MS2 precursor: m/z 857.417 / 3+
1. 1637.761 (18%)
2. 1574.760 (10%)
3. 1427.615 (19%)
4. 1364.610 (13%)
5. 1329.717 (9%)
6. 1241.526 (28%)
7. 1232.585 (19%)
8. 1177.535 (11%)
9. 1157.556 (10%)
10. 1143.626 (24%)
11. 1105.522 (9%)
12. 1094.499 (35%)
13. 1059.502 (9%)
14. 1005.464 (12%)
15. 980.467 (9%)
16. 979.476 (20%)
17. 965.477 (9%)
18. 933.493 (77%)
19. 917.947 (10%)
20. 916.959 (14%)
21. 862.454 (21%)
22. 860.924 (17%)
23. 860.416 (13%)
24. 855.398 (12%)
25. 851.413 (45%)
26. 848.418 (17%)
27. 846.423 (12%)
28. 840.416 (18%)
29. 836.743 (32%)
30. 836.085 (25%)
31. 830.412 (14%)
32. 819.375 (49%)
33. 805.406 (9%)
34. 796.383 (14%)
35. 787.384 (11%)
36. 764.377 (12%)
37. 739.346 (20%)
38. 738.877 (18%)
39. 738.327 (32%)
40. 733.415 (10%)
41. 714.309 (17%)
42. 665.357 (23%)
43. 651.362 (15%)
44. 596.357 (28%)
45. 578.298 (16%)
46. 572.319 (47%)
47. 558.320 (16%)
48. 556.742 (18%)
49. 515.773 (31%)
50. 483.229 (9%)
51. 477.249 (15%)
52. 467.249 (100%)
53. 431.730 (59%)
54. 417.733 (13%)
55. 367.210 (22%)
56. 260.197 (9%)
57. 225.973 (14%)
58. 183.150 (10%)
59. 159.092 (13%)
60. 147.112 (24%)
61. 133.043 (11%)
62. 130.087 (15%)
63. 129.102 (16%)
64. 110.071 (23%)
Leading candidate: RTPLQHEAPLWM(+15.99)DQLC(+57.02)TGC(+57.02)IK - very high, 99%
Modifications: oxidation on M12, carbamidomethylation on C16 and carbamidomethylation on C19 | Elemental formula: C110H176N32O33S3 | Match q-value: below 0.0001 | Neutral mass: 2569.229 Da
Matched peaks:
ion	m/z
imm. H	110.071
y1-18	129.102
y1-17	130.087
imm. C(cam)	133.043
y1	147.112
imm. W	159.092
y2	260.197
b6(2+)	367.210
b7(2+)	431.730
b8(2+)	467.249
y4	477.249
b9(2+)	515.773
b10(2+)	572.319
y5	578.298
b5	596.357
b11(2+)	665.357
y11(2+)	714.309
b6	733.415
y6	738.327
b12(2+)	738.877
y18(3+)	739.346
b13-18(2+)	787.384
b13(2+)	796.383
y13(2+)	819.375
parent-64(3+)	836.085
y7	851.413
b14(2+)	860.416
b14(2+)+i	860.924
b7	862.454
b15(2+)	916.959
b8	933.493
y8	979.476
y9	1094.499
b10	1143.626
y10-64	1177.535
y10	1241.526
b11	1329.717
y11	1427.615
b13-17	1574.760
y13	1637.761

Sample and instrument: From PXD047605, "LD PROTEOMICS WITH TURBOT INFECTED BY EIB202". Derived from Scophthalmus maximus. Digest: trypsin. Recorded with HCD fragmentation (instrument: Q Exactive HF).